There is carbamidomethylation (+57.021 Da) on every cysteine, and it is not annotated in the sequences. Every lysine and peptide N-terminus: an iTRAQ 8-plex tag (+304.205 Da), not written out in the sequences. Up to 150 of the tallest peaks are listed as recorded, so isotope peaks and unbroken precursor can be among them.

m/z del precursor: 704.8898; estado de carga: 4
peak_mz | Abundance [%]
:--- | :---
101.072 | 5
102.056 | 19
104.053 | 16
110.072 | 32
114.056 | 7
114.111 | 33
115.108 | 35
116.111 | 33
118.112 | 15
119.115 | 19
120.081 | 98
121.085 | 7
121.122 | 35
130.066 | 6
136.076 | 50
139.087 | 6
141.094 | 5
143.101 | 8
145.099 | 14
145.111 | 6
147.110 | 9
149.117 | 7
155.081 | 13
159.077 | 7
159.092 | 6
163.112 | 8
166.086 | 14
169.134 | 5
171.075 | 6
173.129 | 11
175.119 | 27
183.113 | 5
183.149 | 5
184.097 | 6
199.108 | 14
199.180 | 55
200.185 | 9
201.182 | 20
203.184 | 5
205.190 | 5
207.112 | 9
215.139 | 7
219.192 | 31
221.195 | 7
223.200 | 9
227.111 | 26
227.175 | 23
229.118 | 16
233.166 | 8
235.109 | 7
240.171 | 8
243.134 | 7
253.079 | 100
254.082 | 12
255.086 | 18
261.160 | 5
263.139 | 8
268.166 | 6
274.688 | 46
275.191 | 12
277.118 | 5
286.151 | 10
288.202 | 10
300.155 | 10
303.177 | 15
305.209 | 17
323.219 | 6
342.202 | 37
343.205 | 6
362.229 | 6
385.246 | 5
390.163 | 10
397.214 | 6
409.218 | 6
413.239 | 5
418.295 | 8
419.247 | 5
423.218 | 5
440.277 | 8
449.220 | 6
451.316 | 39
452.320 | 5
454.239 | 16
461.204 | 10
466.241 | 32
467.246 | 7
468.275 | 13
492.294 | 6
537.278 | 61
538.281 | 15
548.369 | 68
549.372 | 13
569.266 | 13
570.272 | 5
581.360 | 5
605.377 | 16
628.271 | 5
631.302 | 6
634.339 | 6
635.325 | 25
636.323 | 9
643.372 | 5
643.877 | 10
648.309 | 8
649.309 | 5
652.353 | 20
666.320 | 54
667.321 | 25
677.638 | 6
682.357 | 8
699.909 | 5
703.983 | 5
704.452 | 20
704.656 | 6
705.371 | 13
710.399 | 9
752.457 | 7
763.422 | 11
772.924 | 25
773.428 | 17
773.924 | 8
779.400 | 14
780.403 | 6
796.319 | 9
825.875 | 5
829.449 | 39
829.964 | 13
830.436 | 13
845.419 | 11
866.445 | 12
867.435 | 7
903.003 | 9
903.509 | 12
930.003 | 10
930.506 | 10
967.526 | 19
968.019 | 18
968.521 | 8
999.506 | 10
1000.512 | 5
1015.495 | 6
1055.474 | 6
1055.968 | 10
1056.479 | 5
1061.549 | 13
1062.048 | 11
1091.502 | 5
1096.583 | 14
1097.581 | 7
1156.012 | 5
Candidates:
* YLEGSKEELFEMGFPK, probability 99%
PTMs: only the fixed ones
Formula: C109[13C]21H202N27[15N]3O36S
Calculated mass: 2815.5234 Da
Error: +2.4 ppm
Share of listed intensity explained: 29%
Bond coverage: 11 of 15
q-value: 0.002
Protein match: Ubiquitin thioesterase (C7M84_016260, A0A3R7PGG4)
Protein positions: 126-141
Order not fixed by the main ion series: G4-K6, L9-F10
What each peak is: 102.06 (immonium E), 104.05 (immonium M), 114.11 (reporter ion), 115.11 (reporter ion), 116.11 (reporter ion), 118.11 (reporter ion), 119.12 (reporter ion), 121.12 (reporter ion), 136.08 (immonium Y), 274.69 (y2^2), 275.19 (y2^2 iso1), 300.16 (int(LEG)), 305.21 (tag ion), 440.28 (a1), 451.32 (y1), 452.32 (y1 iso1), 468.28 (b1), 548.37 (y2), 549.37 (y2 iso1), 581.36 (b2), 643.88 (b6^2), 710.40 (b3), 752.46 (y4), 772.92 (b8^2), 773.43 (b8^2 iso1), 773.92 (b8^2 iso2), 903.00 (b10^2), 903.51 (b10^2 iso1), 967.53 (b11^2), 1061.55 (b13^2), 1062.05 (b13^2 iso1)

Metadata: Species of origin: Penaeus vannamei. Conditions of this sample: material: hepatopancreas; treatment: white spot syndrome virus infection; time: 12 h post infection. Enzymatic digestion was performed using trypsin. Spectrometer: Q Exactive HF.